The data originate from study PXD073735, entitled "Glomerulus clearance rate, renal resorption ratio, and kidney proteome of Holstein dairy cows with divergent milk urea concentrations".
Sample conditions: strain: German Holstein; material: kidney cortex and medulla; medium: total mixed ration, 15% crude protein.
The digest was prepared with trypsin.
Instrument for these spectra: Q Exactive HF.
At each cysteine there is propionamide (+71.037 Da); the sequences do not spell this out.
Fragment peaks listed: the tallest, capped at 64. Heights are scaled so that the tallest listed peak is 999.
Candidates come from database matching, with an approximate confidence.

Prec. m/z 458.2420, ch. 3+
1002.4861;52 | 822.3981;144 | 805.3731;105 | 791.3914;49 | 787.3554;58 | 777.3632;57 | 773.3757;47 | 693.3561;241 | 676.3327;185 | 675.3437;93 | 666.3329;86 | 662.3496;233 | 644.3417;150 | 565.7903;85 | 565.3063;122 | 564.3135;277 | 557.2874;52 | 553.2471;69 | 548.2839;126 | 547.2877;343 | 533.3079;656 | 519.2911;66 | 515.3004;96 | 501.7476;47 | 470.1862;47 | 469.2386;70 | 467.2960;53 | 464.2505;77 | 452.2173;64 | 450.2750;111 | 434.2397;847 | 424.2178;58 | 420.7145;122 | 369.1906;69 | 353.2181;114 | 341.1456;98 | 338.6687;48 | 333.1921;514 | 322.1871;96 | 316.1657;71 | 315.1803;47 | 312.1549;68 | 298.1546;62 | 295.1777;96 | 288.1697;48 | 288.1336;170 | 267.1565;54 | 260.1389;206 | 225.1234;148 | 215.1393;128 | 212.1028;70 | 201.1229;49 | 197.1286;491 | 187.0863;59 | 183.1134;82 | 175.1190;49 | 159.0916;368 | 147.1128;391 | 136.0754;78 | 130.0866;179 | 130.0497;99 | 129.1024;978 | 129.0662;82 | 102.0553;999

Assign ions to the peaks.
* 147.1128 = y1
* 333.1921 = y2
* 434.2397 = y3
* 533.3079 = y4
* 267.1565 = y4 2+
* 662.3496 = y5
* 791.3914 = y6
* 1002.4861 = y8
* 501.7476 = y8 2+
* 565.7903 = y9 2+
* 129.1024 = y1-H2O
* 130.0866 = y1-NH3
* 315.1803 = y2-H2O
* 316.1657 = y2-NH3
* 515.3004 = y4-H2O
* 644.3417 = y5-H2O
* 773.3757 = y6-H2O
* 557.2874 = y9-NH3 2+
* 225.1234 = b2-H2O
* 353.2181 = b3-H2O
* 450.2750 = b4-H2O
* 564.3135 = b5-H2O
* 693.3561 = b6-H2O
* 822.3981 = b7-H2O
* 102.0553 = a1
* 215.1393 = a2
* 183.1134 = internal VT-H2O
* 201.1229 = internal VT
* 212.1028 = internal PN
* 260.1389 = internal TW-CO
* 288.1336 = internal TW
* 341.1456 = internal PNE
* 469.2386 = internal KPNE
* 470.1862 = internal PNEE
* 159.0916 = immonium W

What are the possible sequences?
{"ELKPNEEVTWK": "99%"}

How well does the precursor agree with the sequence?
The error is +0.5 ppm relative to the theoretical m/z of 458.2418.

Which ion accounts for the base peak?
You are looking at a1 at m/z 102.0553, which corresponds to the first residue (E), charge 1+, minus CO.

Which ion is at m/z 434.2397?
m/z 434.2397 represents y3, namely the last 3 residues (TWK), charge 1+.

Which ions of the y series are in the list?
y1, y2, y3, y4, y5, y6, y8 and y9.